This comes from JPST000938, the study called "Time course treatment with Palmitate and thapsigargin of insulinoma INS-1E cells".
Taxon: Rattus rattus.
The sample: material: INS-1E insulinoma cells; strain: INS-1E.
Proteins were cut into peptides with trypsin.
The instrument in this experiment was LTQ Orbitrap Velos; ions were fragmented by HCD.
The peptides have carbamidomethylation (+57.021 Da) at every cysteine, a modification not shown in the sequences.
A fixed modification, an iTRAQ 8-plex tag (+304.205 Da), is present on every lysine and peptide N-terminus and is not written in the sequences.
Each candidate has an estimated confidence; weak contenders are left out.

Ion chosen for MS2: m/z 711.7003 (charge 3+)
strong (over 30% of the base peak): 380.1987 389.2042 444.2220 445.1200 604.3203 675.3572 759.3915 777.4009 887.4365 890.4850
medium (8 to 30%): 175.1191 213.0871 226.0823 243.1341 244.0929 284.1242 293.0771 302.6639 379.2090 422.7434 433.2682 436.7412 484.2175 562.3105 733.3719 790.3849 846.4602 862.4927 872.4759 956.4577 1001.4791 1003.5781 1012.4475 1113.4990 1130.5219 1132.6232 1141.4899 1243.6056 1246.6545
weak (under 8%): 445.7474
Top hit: QENTIIENPDAPQGFR
Certainty: confident, 99%
PTMs: only the fixed ones | Chemical formula: C85[13C]7H145N26[15N]O31 | Intensity explained: 74% | Backbone bonds with an ion: 12 of 15 | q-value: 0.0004 | Residues the ladder does not order: N3-T4, P12-Q13, G14-F15
Matched peaks: y1 = 175.1191, y3 = 379.2090, y5 = 604.3203, y5^2+ = 302.6639, y6 = 675.3572, y7 = 790.3849, y8 = 887.4365, y8^2+ = 444.2220, y9 = 1001.4791, y10 = 1130.5219, y11 = 1243.6056, b1 = 433.2682, b2 = 562.3105, b4 = 777.4009, b5 = 890.4850, b6 = 1003.5781, b7 = 1132.6232, b8 = 1246.6545, y10-NH3 = 1113.4990, b4-H2O = 759.3915, b5-H2O = 872.4759, a5 = 862.4927, int PD = 213.0871, int EN-H2O = 226.0823, int IE = 243.1341, int EN = 244.0929, int PDA = 284.1242